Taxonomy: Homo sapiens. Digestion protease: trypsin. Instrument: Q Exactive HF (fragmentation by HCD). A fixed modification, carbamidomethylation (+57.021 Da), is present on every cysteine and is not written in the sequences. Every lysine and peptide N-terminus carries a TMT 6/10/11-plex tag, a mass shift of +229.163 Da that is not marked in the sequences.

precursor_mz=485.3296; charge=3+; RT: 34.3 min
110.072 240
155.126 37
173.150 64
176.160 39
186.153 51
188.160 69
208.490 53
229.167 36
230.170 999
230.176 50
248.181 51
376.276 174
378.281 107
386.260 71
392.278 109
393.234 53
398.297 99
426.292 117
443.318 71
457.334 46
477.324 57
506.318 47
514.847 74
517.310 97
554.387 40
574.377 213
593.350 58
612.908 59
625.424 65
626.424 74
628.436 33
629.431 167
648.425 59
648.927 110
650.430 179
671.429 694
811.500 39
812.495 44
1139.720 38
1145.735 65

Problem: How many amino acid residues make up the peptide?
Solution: Peptide length = 7 residues.

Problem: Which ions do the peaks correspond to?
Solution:
m/z 376.276: y(1)+
m/z 477.324: y(2)+
m/z 574.377: y(3)+
m/z 671.429: y(4)+
m/z 514.847: y(5)++
m/z 426.292: b(2)+
m/z 392.278: b(3)++
m/z 398.297: a(2)+
m/z 554.387: int(VKP)
m/z 230.170: intact tag

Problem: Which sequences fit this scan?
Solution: PVKPPTK (confidence 99%)

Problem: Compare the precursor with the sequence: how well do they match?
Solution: The expected m/z is 485.3285, making the error +2.3 ppm.

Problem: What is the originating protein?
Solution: Calpastatin (CAST, P20810), residues 630 to 636.